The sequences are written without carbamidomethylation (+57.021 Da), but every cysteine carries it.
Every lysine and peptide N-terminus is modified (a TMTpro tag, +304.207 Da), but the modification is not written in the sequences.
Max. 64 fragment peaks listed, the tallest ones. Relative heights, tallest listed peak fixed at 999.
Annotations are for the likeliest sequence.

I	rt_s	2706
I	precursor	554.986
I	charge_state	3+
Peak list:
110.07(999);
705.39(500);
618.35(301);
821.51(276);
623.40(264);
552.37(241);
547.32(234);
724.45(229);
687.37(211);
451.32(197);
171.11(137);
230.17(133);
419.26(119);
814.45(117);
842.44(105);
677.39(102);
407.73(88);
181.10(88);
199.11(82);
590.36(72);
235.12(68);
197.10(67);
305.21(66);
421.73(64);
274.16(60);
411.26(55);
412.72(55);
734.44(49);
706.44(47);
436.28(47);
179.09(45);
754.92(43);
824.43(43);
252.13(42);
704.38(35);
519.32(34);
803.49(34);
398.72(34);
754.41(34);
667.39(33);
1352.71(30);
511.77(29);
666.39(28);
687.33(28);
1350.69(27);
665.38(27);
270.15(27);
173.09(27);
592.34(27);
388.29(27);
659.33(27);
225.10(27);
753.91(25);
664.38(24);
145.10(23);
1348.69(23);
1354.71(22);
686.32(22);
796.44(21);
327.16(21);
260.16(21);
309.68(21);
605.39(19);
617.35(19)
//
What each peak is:
ion	m/z
y1 +K	451.32
y2 +T	552.37
y3 +A	623.40
y4 +T	724.45
y5 +P	821.51
y5++	411.26
b1 +N	419.26
b2 +Q	547.32
b3 +A	618.35
b4 +S	705.39
b5 +H	842.44
b5++	421.73
y3-H2O	605.39
y4-H2O	706.44
y5-H2O	803.49
b4-H2O	687.37
b5-H2O	824.43
b5-H2O++	412.72
b7-H2O++	511.77
a2	519.32
a3	590.36
a4	677.39
a5	814.45
int(TA-CO)	145.10
int(PT-CO)	171.11
int(TA)	173.09
int(PT-H2O)	181.10
int(SH-CO)	197.10
int(PT)	199.11
int(SH)	225.10
int(HP)	235.12
int(PTA-H2O)	252.13
int(PTA)	270.15
H immonium	110.07
cleaved tag	305.21
Sequences that fit:
* NQASHPTATK: 99%
Calculated monoisotopic mass: 1661.9346 Da
Intensity explained: 83%
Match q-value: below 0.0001
Protein match: Neuron navigator 1 (NAV1, Q8NEY1)
Taxon: Homo sapiens
Stretches of unproven order: none

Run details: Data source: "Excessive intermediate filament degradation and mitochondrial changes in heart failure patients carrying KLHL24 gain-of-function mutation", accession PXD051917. The sample derives from Homo sapiens. Protein cleavage by trypsin. The peptide ions were fragmented by HCD; the mass spectrometer was Orbitrap Exploris 480.